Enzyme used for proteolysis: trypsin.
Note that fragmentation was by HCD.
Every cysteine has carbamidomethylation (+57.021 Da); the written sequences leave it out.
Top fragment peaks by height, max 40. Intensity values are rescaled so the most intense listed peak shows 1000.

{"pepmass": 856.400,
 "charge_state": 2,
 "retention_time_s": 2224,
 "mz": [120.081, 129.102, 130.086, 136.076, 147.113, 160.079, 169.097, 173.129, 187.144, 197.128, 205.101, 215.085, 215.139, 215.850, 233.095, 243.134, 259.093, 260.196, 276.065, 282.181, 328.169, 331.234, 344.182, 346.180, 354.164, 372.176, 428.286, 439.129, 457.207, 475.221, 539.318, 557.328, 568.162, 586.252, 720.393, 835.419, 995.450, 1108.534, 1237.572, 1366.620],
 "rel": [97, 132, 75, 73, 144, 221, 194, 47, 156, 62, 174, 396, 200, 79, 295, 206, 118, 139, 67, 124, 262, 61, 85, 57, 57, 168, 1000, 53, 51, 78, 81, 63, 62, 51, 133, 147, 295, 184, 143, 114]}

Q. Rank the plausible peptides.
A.
1) MTIEELCDYEPAIK (firm, 99%)

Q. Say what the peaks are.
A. 129.102 is y1-H2O, 130.086 is y1-NH3, 136.076 is immonium Y, 147.113 is y1, 169.097 is int. PA, 187.144 is int. TI-CO, 197.128 is int. TI-H2O, 205.101 is a2, 215.085 is b2-H2O, 215.139 is int. TI, 233.095 is b2, 243.134 is int. IE, 259.093 is int. EE, 260.196 is y2, 276.065 is int. CD, 282.181 is int. PAI, 328.169 is b3-H2O, 331.234 is y3, 344.182 is int. TIE, 346.180 is b3, 354.164 is int. IEE-H2O, 372.176 is int. IEE, 428.286 is y4, 439.129 is int. CDY, 457.207 is b4-H2O, 475.221 is b4, 539.318 is y5-H2O, 557.328 is y5, 586.252 is b5-H2O, 720.393 is y6, 835.419 is y7, 995.450 is y8, 1108.534 is y9, 1237.572 is y10, 1366.620 is y11